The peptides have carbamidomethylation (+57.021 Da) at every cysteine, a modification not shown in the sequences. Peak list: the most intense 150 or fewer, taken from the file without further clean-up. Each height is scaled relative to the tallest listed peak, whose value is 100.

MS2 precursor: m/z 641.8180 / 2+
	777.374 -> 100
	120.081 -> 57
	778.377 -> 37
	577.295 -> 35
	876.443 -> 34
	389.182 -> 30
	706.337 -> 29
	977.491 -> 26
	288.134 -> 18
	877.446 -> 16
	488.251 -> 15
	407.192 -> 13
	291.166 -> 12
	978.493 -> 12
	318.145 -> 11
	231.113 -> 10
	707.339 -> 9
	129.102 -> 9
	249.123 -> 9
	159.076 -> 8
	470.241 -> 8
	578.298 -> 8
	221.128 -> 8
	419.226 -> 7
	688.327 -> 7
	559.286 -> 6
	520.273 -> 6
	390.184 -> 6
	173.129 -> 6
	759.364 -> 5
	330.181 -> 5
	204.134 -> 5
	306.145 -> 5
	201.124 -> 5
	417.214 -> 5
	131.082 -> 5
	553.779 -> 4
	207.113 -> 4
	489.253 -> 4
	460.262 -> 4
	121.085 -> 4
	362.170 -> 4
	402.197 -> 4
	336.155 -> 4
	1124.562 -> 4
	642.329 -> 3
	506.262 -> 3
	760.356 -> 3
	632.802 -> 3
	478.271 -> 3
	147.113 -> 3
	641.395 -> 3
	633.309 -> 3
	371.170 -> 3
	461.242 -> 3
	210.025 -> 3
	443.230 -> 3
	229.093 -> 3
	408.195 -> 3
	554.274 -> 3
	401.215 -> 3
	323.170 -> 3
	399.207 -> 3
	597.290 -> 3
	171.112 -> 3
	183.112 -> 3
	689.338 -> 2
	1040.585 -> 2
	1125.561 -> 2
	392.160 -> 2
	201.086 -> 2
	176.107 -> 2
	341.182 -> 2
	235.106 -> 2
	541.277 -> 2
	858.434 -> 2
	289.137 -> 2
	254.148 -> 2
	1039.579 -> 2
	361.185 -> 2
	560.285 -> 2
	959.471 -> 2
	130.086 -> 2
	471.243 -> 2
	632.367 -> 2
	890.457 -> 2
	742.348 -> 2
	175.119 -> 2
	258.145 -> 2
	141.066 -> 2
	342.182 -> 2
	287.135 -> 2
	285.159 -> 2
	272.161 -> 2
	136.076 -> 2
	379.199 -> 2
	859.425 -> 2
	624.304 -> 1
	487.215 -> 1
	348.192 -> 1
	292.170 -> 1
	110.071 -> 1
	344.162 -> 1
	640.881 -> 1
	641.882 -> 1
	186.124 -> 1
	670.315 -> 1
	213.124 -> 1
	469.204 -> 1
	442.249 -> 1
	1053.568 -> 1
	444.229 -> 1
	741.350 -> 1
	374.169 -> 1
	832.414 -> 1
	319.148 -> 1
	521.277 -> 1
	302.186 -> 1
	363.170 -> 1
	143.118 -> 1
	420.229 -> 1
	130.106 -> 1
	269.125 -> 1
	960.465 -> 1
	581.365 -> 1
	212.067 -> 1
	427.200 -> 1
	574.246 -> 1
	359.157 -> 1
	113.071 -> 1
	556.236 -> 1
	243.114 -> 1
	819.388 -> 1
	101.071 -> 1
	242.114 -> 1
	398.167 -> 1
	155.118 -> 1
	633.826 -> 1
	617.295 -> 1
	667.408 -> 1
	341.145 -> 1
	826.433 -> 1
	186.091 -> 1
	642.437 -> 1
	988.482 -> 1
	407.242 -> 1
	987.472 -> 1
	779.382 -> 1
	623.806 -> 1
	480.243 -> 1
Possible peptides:
1. ASFTVAEGTQSGK | 99%
Modified residues: none; Chemical formula: C54H87N15O21; Monoisotopic mass: 1281.6201 Da; Intensity explained: 83%; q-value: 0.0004; Source protein: Chaperone protein DnaJ (dnaJ, Q2SYZ3); Position in protein: 294-306; Protein's organism: Burkholderia thailandensis; Measured neutral mass: 1281.621 Da
Explained peaks: 147.113 y1 +K | 204.134 y2 +G | 291.166 y3 +S | 419.226 y4 +Q | 520.273 y5 +T | 777.374 y8 +AEG | 876.443 y9 +V | 977.491 y10 +T | 1124.562 y11 +F | 159.076 b2 +AS | 306.145 b3 +F | 407.192 b4 +T | 506.262 b5 +V | 577.295 b6 +A | 706.337 b7 +E | 129.102 y1-H2O | 130.086 y1-NH3 | 186.124 y2-H2O | 401.215 y4-H2O | 402.197 y4-NH3 | 759.364 y8-H2O | 760.356 y8-NH3 | 858.434 y9-H2O | 859.425 y9-NH3 | 959.471 y10-H2O | 480.243 y10-H2O++ | 553.779 y11-H2O++ | 554.274 y11-NH3++ | 597.290 y12-H2O++ | 141.066 b2-H2O | 288.134 b3-H2O | 389.182 b4-H2O | 488.251 b5-H2O | 559.286 b6-H2O | 688.327 b7-H2O | 131.082 a2 | 379.199 a4 | 143.118 int VA-CO | 171.112 int VA | 173.129 int TV-CO | 183.112 int TV-H2O | 201.086 int AE | 201.124 int TV | 207.113 int SF-CO | 221.128 int FT-CO | 231.113 int FT-H2O | 235.106 int SF | 249.123 int FT | 254.148 int TVA-H2O | 269.125 int GTQ-H2O | 272.161 int TVA | 287.135 int GTQ | 318.145 int SFT-H2O | 330.181 int FTV-H2O | 336.155 int SFT | 348.192 int FTV | 359.157 int AEGT | 374.169 int GTQS | 101.071 immonium Q | 120.081 immonium F | 121.085 immonium F isotope | 130.106 y1-H2O isotope | 289.137 b3-H2O isotope | 292.170 y3 isotope | 319.148 int SFT-H2O isotope | 390.184 b4-H2O isotope | 408.195 b4 isotope | 420.229 y4 isotope | 489.253 b5-H2O isotope | 521.277 y5 isotope | 560.285 b6-H2O isotope | 578.298 b6 isotope | 707.339 b7 isotope | 778.377 y8 isotope | 779.382 y8 2nd isotope | 877.446 y9 isotope | 978.493 y10 isotope | 1125.561 y11 isotope

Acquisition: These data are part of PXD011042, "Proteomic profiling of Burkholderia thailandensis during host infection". Species listed for the study: Homo sapiens and Burkholderia thailandensis. Enzyme used for proteolysis: trypsin. The instrument used was Q Exactive.